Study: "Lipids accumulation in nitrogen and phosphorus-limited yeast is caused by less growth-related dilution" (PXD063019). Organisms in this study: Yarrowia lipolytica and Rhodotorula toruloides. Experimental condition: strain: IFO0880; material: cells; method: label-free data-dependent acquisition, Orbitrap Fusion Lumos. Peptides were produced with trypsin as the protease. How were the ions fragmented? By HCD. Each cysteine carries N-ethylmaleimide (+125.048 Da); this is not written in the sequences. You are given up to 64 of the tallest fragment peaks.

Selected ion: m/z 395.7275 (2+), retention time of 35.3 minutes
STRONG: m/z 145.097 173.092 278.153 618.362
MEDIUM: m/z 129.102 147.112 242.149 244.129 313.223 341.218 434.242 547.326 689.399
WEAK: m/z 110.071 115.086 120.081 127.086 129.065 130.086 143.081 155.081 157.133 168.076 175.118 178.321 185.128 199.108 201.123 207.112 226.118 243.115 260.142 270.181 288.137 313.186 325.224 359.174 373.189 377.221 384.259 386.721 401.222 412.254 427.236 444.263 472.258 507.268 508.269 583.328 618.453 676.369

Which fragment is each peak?
115.086: internal AA-CO
129.102: y1-H2O
130.086: y1-NH3
143.081: internal AA
145.097: a2
147.112: y1
155.081: b2-H2O
157.133: internal AL-CO
173.092: b2
185.128: internal AL
226.118: b3-H2O
242.149: internal ALG
244.129: b3
260.142: y2-H2O
270.181: internal LGV
278.153: y2
288.137: internal GVM
313.186: internal AALG
341.218: internal ALGV
377.221: y3
386.721: parent-H2O^2+
401.222: internal LGVM
434.242: y4
547.326: y5
618.362: y6
689.399: y7

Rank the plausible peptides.
1. TAALGVMK | 0.99

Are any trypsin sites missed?
Count: 0.

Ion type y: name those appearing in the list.
y1, y2, y3, y4, y5, y6 and y7.

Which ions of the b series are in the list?
b2 and b3.